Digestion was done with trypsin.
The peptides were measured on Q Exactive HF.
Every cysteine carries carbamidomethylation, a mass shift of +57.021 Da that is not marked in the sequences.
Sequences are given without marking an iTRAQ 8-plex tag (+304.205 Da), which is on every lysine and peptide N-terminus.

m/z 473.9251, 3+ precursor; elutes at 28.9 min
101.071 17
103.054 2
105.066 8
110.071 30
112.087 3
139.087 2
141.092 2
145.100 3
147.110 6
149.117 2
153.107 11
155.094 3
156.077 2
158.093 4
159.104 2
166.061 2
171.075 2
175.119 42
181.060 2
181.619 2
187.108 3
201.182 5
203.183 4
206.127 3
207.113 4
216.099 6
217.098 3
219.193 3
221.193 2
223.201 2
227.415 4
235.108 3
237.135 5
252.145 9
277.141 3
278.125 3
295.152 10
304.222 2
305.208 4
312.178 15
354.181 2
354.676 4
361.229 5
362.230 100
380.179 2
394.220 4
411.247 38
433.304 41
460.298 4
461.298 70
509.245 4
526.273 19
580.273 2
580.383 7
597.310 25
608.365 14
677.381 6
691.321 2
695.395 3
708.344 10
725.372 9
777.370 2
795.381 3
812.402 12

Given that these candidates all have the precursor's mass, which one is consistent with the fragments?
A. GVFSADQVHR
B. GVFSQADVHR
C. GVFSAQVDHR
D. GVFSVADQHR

GVFSQADVHR, option B. The b and y ion matches total 10 for A, 12 for B, 9 for C and 8 for D.

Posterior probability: 99%
Peak assignments:
mz,ion
101.07,Imm-Q
110.07,Imm-H
112.09,Imm-R-NH3
158.09,y1-NH3
175.12,y1
206.13,y3²⁺
207.11,internal FS-CO
216.10,internal SQ
217.10,internal FS-H2O
235.11,internal FS
237.14,internal VH
295.15,y2-NH3
312.18,y2
354.18,y6-H2O²⁺
354.68,y6-NH3²⁺
362.23,b1
394.22,y3-NH3
411.25,y3
433.30,a2
461.30,b2
509.25,y4-NH3
526.27,y4
580.38,a3
597.31,y5
608.37,b3
695.40,b4
708.34,y6-NH3
725.37,y6
795.38,y7-NH3
812.40,y7